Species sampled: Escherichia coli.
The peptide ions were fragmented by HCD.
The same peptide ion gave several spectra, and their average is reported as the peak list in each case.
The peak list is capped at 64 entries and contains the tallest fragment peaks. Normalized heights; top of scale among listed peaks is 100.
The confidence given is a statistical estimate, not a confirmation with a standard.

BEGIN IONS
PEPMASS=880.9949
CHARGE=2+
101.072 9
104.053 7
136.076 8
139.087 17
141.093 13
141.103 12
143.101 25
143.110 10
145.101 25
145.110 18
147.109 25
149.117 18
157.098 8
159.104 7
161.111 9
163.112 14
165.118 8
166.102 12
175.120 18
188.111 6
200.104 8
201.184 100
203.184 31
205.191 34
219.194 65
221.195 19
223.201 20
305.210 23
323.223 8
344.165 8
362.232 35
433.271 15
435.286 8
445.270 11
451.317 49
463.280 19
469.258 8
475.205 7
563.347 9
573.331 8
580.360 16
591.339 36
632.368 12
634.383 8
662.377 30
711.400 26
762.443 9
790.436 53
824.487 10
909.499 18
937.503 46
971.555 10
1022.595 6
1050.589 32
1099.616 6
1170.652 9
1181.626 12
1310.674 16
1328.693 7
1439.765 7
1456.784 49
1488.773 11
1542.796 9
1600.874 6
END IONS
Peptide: [+304.2054]-GTQAQFIMEK[+304.2054] (prob. 0.99)
Explained intensity: 44% | Source protein: Adenylate kinase (adk, P69441) | Position in protein: 14-23
Peak assignments: 451.317 y1; 580.360 y2; 711.400 y3; 824.487 y4; 971.555 y5; 1099.616 y6; 1170.652 y7; 362.232 b1; 463.280 b2; 591.339 b3; 662.377 b4; 790.436 b5; 937.503 b6; 1050.589 b7; 1181.626 b8; 1310.674 b9; 445.270 b2-H2O; 573.331 b3-H2O; 435.286 a2; 563.347 a3; 634.383 a4; 762.443 a5; 909.499 a6; 1022.595 a7; 101.072 immonium Q; 104.053 immonium M; 305.210 tag ion